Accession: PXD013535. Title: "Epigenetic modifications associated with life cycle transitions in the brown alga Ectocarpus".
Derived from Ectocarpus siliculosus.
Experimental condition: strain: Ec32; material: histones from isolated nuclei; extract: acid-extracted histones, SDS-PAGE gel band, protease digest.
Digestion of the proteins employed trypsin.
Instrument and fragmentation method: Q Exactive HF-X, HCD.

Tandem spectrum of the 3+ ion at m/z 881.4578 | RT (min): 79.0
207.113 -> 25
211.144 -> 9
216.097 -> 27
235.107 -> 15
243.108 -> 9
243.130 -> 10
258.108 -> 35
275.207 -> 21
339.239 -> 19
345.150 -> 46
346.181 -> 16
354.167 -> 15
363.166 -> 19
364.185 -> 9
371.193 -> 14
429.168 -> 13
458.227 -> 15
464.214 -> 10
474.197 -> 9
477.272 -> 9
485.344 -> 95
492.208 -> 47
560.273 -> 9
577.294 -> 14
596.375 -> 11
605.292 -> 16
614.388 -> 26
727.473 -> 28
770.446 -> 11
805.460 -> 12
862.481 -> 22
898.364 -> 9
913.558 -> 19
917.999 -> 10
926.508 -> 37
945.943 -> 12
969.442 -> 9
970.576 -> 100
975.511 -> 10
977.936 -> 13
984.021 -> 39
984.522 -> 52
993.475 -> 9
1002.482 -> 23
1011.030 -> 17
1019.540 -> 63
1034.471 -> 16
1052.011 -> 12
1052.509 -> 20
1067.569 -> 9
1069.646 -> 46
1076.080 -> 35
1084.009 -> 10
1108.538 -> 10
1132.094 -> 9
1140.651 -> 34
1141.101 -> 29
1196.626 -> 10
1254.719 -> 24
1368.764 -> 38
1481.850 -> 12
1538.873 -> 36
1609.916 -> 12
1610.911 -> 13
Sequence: FSQELADGANAGLNNAVGWLEPIKK 99%
Molecular formula: C118H184N32O37
Precursor error: +0.6 ppm
Protein match: Cytochrome c peroxidase, mitochondrial (Esi_0009_0009, D8LTK5)
Position in protein: 142-166
Organism: Ectocarpus siliculosus
Measured neutral mass: 2641.352 Da
Order taken from the database: F1-S2, G8-A9, N15-A16, P22-I23
What each peak is:
970.58	y8
485.34	y4
1019.54	y20++
984.52	y19++ 13C
492.21	b4
1069.65	y9
984.02	y19++
1368.76	y12
926.51	y18++
1538.87	y14
258.11	internal QE
1076.08	y21++
727.47	y6
216.10	internal SQ
614.39	y5
207.11	a2
1254.72	y11
862.48	y16++
275.21	y2
363.17	b3
339.24	internal PIK
913.56	y7
1011.03	y20-NH3++
605.29	b5
235.11	b2
458.23	internal SQEL
577.29	a5
371.19	internal QEL
1610.91	y15 13C
1481.85	y13
1609.92	y15
805.46	y15++
596.38	y5-H2O
464.21	a4
975.51	y19-NH3++
918.00	y18-NH3++
477.27	y8-NH3++
474.20	b4-H2O
211.14	internal PI
243.11	internal GAN
1132.09	y22-NH3++
1067.57	y21-NH3++